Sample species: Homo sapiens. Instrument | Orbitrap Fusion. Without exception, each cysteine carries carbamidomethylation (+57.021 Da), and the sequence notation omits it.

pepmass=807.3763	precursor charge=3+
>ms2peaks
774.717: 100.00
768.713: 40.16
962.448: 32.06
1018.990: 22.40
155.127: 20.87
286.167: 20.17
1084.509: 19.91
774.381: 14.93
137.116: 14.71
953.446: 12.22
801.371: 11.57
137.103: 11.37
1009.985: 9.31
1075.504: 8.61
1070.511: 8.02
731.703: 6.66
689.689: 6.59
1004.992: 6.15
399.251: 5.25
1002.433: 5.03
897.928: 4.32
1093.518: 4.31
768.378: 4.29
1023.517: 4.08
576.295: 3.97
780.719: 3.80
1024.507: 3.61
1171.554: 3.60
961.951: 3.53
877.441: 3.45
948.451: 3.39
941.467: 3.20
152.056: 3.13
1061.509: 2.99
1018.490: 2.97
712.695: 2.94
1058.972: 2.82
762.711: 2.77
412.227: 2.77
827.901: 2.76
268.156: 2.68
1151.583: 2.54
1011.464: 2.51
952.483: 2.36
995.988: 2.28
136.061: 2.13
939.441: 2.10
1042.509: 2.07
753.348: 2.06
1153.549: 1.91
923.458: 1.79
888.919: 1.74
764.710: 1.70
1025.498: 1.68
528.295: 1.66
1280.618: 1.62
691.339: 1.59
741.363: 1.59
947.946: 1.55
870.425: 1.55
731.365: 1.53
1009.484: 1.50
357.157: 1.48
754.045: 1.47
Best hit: EGS[Phospho]FR[Label:13C(6)15N(4)]VTTATEQAER[Label:13C(6)15N(4)]EEIMK[Label:13C(6)15N(2)] 0.75; else EGSFR[Label:13C(6)15N(4)]VTT[Phospho]ATEQAER[Label:13C(6)15N(4)]EEIMK[Label:13C(6)15N(2)] 0.20
The peaks do not settle the modification site.
From protein: Protein numb homolog (NUMB, P49757)
Species: Homo sapiens
Measured neutral mass: 2419.107 Da
Ion assignments under the best match: y1-H2O+ (137.12), y1+ (155.13), y2-H2O+ (268.16), y2+ (286.17), y3+ (399.25), y6++ (412.23), y4+ (528.30), y9++ (576.30), y17+++ (689.69), y11++ (691.34), y13-H2O++ (768.38), parent-H3PO4+++ (774.72), parent-H2O+++ (801.37), y14++ (827.90), b8-H3PO4+ (870.43), y15++ (877.44), b16-H3PO4++ (897.93), b9-H3PO4+ (941.47), y7+ (952.48), b17-H3PO4++ (962.45), b17-H2O++ (1002.43), b18-H3PO4++ (1018.99), y8+ (1023.52), y8+ isotope (1024.51), y8+ 2nd isotope (1025.50), b10-H3PO4+ (1042.51), b18-H2O++ (1058.97), b19-H3PO4++ (1084.51), y9+ (1151.58), b11-H3PO4+ (1171.55), y10+ (1280.62)